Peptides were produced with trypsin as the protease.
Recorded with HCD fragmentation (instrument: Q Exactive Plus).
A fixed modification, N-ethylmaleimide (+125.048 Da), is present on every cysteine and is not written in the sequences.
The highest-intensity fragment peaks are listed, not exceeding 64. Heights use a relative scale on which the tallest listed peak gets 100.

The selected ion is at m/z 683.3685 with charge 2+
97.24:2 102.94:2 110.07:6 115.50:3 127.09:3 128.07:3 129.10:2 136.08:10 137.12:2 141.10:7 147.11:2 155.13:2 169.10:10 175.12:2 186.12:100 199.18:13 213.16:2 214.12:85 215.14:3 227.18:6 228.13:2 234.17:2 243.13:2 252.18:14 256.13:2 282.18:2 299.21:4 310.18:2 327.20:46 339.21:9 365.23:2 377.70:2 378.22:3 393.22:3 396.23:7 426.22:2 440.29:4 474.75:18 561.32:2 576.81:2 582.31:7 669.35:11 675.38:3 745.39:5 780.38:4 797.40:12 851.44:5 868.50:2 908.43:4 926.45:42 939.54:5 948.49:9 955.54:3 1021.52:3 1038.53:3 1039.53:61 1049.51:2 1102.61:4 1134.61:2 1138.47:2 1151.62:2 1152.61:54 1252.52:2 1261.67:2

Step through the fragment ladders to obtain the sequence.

Taking the precursor at m/z 683.3685 with its charge of 2+, we get a neutral mass of 1364.722 Da.

From the C-terminus, the y series, with water plus one proton (19.018) as its origin:
y1 155.13: +136.11 = K(+8.01)
y2 252.18: +97.05 = P
y3 339.21: +87.03 = S
y4 396.23: +57.02 = G
y5 582.31: +186.08 = W
y6 669.35: +87.04 = S
y7 797.40: +128.05 = Q
y8 926.45: +129.05 = E
y9 1039.53: +113.08 = L/I
y10 1152.61: +113.08 = L/I
Subtract the last y ion from the whole peptide (MH+): 213.12 = a gap that fits G + R, or N + V (order open)

The b-ion series, read from the N-terminus, with a start of 1.007 (one proton):
b2 214.12: +213.11 = a gap that fits G + R, or N + V (order open)
b3 327.20: +113.08 = L/I
b4 440.29: +113.09 = L/I

Together the steps give [213.11]LLEQSWGSPK[+8.0142], with each open stretch written as its mass. L stands for leucine or isoleucine, which have the same mass.

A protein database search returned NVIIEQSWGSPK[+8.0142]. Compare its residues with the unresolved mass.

213.11 Da is NV, whose residues add up to 213.111.
Calculated mass 1364.718 Da; observed 1364.722 Da.

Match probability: 99%
Peaks accounted for: 137.12 [y(1)-18], 155.13 [y(1)], 186.12 [a(2)], 199.18 [int II-28], 213.16 [int VI], 214.12 [b(2)], 215.14 [int IE-28], 227.18 [int II], 234.17 [y(2)-18], 243.13 [int IE], 252.18 [y(2)], 299.21 [a(3)], 310.18 [b(3)-17], 327.20 [b(3)], 339.21 [y(3)], 378.22 [y(4)-18], 396.23 [y(4)], 440.29 [b(4)], 576.81 [y(10)^2], 582.31 [y(5)], 669.35 [y(6)], 780.38 [y(7)-17], 797.40 [y(7)], 908.43 [y(8)-18], 926.45 [y(8)], 1021.52 [y(9)-18], 1039.53 [y(9)], 1134.61 [y(10)-18], 1152.61 [y(10)]